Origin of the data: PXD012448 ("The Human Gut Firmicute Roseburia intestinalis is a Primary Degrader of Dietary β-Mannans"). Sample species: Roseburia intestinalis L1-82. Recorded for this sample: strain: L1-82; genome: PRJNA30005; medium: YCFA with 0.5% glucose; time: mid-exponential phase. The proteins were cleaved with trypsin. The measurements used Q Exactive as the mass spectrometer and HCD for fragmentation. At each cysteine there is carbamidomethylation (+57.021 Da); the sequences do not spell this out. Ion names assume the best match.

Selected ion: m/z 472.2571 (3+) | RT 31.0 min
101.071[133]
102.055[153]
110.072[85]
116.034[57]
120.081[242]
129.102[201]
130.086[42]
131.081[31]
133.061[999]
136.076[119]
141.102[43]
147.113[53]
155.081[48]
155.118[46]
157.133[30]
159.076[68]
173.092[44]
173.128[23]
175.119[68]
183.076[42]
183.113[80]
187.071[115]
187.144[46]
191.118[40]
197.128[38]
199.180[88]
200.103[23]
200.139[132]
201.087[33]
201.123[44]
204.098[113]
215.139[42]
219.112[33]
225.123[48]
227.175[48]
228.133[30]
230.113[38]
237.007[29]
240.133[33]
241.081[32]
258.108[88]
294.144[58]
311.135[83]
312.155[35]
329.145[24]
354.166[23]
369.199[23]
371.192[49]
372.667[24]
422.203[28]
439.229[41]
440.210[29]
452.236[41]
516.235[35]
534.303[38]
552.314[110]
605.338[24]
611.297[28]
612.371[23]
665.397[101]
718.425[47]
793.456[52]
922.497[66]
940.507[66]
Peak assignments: 133.061 -> y1 +N; 204.098 -> y2 +A; 201.087 -> b2 +EA; 329.145 -> b3 +Q; 940.507 -> b8; 116.034 -> y1-NH3; 187.071 -> y2-NH3; 258.108 -> y3-NH3; 183.076 -> b2-H2O; 311.135 -> b3-H2O; 439.229 -> b4-H2O; 440.210 -> b4-NH3; 552.314 -> b5-H2O; 665.397 -> b6-H2O; 793.456 -> b7-H2O; 922.497 -> b8-H2O; 102.055 -> a1; 173.092 -> a2; 131.081 -> int. SA-CO; 159.076 -> int. SA; 173.128 -> int. LS-CO; 183.113 -> int. LS-H2O; 199.180 -> int. LI-CO; 200.103 -> int. AQ; 201.123 -> int. LS; 227.175 -> int. LI; 230.113 -> int. SAA; 371.192 -> int. IQE; 101.071 -> imm. Q
Peptide: EAQKLIQELSAAN
Conf.: 0.90
Modifications: none; Calculated monoisotopic mass: 1413.7464 Da; Precursor error: +2.2 ppm; Intensity explained: 60%; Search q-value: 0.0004; Observed mass: 1413.749 Da; Residues the ladder does not order: E1-A2, K4-E8, L9-A11